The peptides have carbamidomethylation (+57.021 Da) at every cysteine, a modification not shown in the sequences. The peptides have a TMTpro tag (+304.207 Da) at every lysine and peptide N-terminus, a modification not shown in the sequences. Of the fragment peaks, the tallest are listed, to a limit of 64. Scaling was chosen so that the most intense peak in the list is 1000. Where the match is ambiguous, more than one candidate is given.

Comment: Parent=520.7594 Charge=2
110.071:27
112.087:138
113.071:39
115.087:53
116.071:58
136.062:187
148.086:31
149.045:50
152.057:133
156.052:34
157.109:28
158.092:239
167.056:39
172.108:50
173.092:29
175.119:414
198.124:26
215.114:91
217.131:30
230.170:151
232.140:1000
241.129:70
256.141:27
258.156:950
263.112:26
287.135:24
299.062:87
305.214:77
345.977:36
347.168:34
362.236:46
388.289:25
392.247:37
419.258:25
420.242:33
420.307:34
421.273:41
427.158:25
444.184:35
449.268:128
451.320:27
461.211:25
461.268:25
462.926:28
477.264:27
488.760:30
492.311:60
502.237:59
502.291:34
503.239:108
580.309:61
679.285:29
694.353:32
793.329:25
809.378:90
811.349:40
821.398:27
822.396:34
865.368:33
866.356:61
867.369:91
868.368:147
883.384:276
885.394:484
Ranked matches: {"GSMNDGR": "99%"}
Modifications: only the fixed ones | Monoisotopic mass: 1039.5041 Da | Matched intensity: 39% | Protein: FACT complex subunit SSRP1 (SSRP1, Q08945) | Position in protein: 16-22 | Measured neutral mass: 1039.504 Da | Stretches of unproven order: none
Marked peaks:
m/z 112.087: immonium R-NH3
m/z 157.109: y(1)-H2O
m/z 158.092: y(1)-NH3
m/z 175.119: y(1)
m/z 215.114: y(2)-NH3
m/z 232.140: y(2)
m/z 305.214: tag ion
m/z 347.168: y(3)
m/z 362.236: b(1)
m/z 421.273: a(2)
m/z 444.184: y(4)-NH3
m/z 449.268: b(2)
m/z 461.211: y(4)
m/z 580.309: b(3)
m/z 679.285: y(6)
m/z 694.353: b(4)
m/z 809.378: b(5)

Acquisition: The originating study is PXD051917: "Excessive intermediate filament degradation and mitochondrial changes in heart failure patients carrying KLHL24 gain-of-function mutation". The sample was sourced from Homo sapiens. The peptides result from digestion with trypsin. Which instrument and fragmentation? Orbitrap Exploris 480 and HCD.